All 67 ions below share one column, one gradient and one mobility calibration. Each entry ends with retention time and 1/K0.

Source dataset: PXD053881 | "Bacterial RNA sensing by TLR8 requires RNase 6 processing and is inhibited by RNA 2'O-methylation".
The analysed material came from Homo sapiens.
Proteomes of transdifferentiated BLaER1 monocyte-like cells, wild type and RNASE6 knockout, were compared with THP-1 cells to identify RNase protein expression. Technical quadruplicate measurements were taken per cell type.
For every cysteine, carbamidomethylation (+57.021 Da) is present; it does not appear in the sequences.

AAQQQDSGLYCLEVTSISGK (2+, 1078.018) RT 66.7 min; 1/K0 = 1.222
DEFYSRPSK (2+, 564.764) RT 11.7 min; 1/K0 = 0.867
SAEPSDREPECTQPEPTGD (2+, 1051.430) RT 18.4 min; 1/K0 = 1.128
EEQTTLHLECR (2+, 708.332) RT 19.2 min; 1/K0 = 0.966
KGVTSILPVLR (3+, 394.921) RT 57.1 min; 1/K0 = 0.735
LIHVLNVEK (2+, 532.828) RT 31.3 min; 1/K0 = 0.884
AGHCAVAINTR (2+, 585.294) RT 8.3 min; 1/K0 = 0.879
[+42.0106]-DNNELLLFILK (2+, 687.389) RT 94.7 min; 1/K0 = 0.953
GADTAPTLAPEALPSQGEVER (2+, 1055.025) RT 55.4 min; 1/K0 = 1.154
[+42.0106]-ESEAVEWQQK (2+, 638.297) RT 31.4 min; 1/K0 = 0.917
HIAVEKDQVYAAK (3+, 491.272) RT 11.9 min; 1/K0 = 0.825
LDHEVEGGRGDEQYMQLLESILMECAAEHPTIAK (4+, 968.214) RT 88.1 min; 1/K0 = 1.057
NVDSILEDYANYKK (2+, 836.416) RT 62.1 min; 1/K0 = 1.068
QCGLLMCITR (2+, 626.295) RT 57.7 min; 1/K0 = 0.914
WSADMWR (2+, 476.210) RT 50.2 min; 1/K0 = 0.786
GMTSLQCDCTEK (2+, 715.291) RT 16.6 min; 1/K0 = 0.958
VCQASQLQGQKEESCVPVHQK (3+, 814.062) RT 17.3 min; 1/K0 = 0.981
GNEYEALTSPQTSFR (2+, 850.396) RT 53.5 min; 1/K0 = 1.052
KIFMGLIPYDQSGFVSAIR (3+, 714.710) RT 85.7 min; 1/K0 = 0.881
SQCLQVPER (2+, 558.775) RT 20.5 min; 1/K0 = 0.870
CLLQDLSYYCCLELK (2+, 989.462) RT 85.4 min; 1/K0 = 1.153
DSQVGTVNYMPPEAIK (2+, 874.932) RT 57.3 min; 1/K0 = 1.069
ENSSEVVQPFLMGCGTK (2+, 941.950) RT 65.4 min; 1/K0 = 1.101
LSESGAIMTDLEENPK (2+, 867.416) RT 57.6 min; 1/K0 = 1.100
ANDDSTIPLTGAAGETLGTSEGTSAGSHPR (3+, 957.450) RT 51.7 min; 1/K0 = 1.085
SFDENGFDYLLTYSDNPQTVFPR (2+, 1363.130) RT 89.1 min; 1/K0 = 1.352
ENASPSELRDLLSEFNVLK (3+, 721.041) RT 89.0 min; 1/K0 = 0.926
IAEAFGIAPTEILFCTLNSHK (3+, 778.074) RT 88.7 min; 1/K0 = 1.018
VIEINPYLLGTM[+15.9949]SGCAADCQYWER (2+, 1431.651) RT 82.9 min; 1/K0 = 1.385
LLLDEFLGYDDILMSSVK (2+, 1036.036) RT 95.1 min; 1/K0 = 1.203
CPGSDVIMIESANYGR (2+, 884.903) RT 58.6 min; 1/K0 = 1.069
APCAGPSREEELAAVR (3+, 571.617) RT 25.1 min; 1/K0 = 0.835
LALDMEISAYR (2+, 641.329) RT 68.2 min; 1/K0 = 0.916
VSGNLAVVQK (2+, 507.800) RT 18.8 min; 1/K0 = 0.826
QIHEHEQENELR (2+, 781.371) RT 6.6 min; 1/K0 = 1.012
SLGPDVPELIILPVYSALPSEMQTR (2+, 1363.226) RT 93.9 min; 1/K0 = 1.353
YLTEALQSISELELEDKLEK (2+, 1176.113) RT 83.1 min; 1/K0 = 1.410
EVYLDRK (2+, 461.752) RT 8.2 min; 1/K0 = 0.793
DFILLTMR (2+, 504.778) RT 79.4 min; 1/K0 = 0.836
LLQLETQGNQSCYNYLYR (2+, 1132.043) RT 68.9 min; 1/K0 = 1.228
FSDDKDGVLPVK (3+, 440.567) RT 29.9 min; 1/K0 = 0.800
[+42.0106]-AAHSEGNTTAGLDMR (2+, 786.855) RT 17.3 min; 1/K0 = 1.005
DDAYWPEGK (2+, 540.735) RT 34.9 min; 1/K0 = 0.841
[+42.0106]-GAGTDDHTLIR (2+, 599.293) RT 14.4 min; 1/K0 = 0.918
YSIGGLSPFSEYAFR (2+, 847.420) RT 82.1 min; 1/K0 = 1.055
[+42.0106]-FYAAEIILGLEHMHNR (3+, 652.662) RT 90.5 min; 1/K0 = 0.899
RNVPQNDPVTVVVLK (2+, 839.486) RT 43.6 min; 1/K0 = 1.057
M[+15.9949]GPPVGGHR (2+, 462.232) RT 3.1 min; 1/K0 = 0.763
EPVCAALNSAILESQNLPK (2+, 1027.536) RT 78.1 min; 1/K0 = 1.188
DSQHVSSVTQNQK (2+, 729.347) RT 6.3 min; 1/K0 = 0.962
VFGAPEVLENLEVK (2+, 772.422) RT 80.0 min; 1/K0 = 1.036
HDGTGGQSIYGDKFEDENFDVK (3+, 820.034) RT 47.7 min; 1/K0 = 0.939
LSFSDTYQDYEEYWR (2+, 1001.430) RT 81.0 min; 1/K0 = 1.143
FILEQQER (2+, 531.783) RT 29.9 min; 1/K0 = 0.868
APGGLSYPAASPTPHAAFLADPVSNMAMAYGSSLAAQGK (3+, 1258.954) RT 85.3 min; 1/K0 = 1.164
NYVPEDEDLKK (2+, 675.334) RT 18.2 min; 1/K0 = 0.943
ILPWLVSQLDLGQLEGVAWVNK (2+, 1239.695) RT 95.1 min; 1/K0 = 1.346
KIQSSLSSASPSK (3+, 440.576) RT 20.7 min; 1/K0 = 0.746
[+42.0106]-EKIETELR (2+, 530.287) RT 24.9 min; 1/K0 = 0.867
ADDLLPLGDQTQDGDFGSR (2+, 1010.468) RT 69.0 min; 1/K0 = 1.150
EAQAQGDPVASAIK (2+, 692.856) RT 26.3 min; 1/K0 = 0.959
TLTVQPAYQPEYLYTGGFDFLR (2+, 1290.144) RT 88.5 min; 1/K0 = 1.325
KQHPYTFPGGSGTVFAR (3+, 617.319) RT 38.3 min; 1/K0 = 0.837
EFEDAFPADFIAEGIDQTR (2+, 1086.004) RT 88.2 min; 1/K0 = 1.199
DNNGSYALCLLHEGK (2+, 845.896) RT 55.2 min; 1/K0 = 1.112
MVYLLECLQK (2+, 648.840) RT 73.7 min; 1/K0 = 0.942
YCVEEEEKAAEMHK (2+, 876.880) RT 21.5 min; 1/K0 = 1.141